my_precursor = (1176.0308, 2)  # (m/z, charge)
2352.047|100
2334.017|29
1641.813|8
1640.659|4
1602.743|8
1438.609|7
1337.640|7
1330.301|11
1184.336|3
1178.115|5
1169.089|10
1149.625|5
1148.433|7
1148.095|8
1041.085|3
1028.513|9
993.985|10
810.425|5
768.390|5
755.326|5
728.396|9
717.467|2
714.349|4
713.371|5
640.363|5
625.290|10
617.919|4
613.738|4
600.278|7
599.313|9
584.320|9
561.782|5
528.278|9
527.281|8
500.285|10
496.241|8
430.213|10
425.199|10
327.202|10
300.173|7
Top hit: ALNVEWISNYFEMEEADYK
Chance of being right: 0.90
Mods: none | Theoretical neutral mass: 2350.0464 Da | Error: +0.3 ppm | Matched intensity: 14% | Backbone bonds with an ion: 7 of 18 | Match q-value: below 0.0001 | Organism: Flavobacterium johnsoniae | Precursor neutral mass: 2350.047 Da | Order not fixed by the main ion series: A1-E5, I7-S8, N9-F11, E12-E14, D17-K19
Fragment matches:
425.199 → y3
496.241 → y4
625.290 → y5
1438.609 → y11
527.281 → b5
713.371 → b6
1337.640 → b11

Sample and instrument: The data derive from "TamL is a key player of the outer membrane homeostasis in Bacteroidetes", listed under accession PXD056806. organism=Flavobacterium johnsoniae. The sample: medium: CYE medium. Protease for the digest: trypsin. For these measurements the instrument was timsTOF Pro.